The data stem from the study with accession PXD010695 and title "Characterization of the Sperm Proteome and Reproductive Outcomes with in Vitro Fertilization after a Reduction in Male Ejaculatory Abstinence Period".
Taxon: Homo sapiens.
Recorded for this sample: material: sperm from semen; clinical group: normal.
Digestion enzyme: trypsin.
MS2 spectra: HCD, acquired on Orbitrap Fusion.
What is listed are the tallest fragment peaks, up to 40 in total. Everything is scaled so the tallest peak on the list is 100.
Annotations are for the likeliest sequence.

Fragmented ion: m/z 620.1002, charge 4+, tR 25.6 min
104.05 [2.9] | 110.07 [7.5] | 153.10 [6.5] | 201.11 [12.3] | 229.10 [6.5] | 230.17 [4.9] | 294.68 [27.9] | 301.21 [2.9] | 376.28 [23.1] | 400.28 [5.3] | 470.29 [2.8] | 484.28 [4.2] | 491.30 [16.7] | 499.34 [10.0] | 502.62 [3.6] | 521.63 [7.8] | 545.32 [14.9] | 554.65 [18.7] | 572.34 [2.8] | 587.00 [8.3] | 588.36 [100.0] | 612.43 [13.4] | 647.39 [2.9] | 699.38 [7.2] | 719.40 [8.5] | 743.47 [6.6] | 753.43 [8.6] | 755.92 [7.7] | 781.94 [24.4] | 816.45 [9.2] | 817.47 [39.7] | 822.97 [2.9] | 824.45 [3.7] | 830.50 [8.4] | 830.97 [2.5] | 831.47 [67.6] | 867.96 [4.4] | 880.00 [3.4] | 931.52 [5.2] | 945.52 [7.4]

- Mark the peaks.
  588.36 y3, 831.47 b14^2, 294.68 y3^2, 781.94 b13^2, 376.28 y1, 554.65 b14^3, 491.30 y2, 612.43 b4, 201.11 int. PM-CO, 499.34 b3, 816.45 y5, 753.43 b12^2, 719.40 y4, 830.50 b6, 587.00 b15^3, 521.63 b13^3, 755.92 y12^2, 110.07 H immonium, 945.52 b16^2, 699.38 y11^2, 743.47 b5, 229.10 int. PM, 400.28 b2, 230.17 cleaved tag, 867.96 y14^2, 484.28 b7^2, 824.45 y13^2, 502.62 b12^3, 880.00 b15^2, 647.39 b10^2, 301.21 b1, 104.05 M immonium, 822.97 b14-NH3^2

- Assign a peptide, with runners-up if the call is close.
  * [TMT6plex]-AVVLMSHLGRPDGVPMPDK[TMT6plex], confident